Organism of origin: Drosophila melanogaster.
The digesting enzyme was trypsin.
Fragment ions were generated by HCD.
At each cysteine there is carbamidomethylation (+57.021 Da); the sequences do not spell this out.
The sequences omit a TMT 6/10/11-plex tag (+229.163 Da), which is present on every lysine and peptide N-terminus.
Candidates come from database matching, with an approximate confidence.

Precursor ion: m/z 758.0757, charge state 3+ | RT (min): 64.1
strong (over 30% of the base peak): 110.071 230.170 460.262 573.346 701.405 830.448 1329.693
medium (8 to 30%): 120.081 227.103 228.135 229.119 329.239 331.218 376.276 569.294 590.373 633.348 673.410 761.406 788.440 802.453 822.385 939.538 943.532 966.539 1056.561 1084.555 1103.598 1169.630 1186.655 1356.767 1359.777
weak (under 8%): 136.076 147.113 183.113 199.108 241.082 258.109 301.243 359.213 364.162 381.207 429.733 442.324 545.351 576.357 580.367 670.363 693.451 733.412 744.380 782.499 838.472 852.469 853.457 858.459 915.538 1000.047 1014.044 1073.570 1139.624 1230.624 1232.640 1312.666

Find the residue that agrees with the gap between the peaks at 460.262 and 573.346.
The gap is 113.084, which matches leucine or isoleucine (L/I), residue mass 113.084.

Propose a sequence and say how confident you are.
TELQEIPEHLRQPPEQV (prob. 99%)

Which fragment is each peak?
110.071 Imm-H
199.108 int PE-CO
227.103 int PE
228.135 y2-H2O
229.119 y2-NH3
230.170 cleaved tag
258.109 int QE
331.218 b1
364.162 int PEH
460.262 b2
545.351 a3
569.294 y5
573.346 b3
633.348 int PEHLR
673.410 a4
701.405 b4
761.406 int PEHLRQ
788.440 b11^2
802.453 a5
830.448 b5
852.469 b12^2
853.457 y7
915.538 a6
943.532 b6
966.539 y8
1014.044 b15^2
1103.598 y9
1169.630 b8
1232.640 y10
1312.666 y11-NH3
1329.693 y11

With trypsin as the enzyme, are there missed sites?
Total missed: 1 (after R11).

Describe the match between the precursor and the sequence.
The deviation from the calculated m/z of 758.0760 is -0.4 ppm.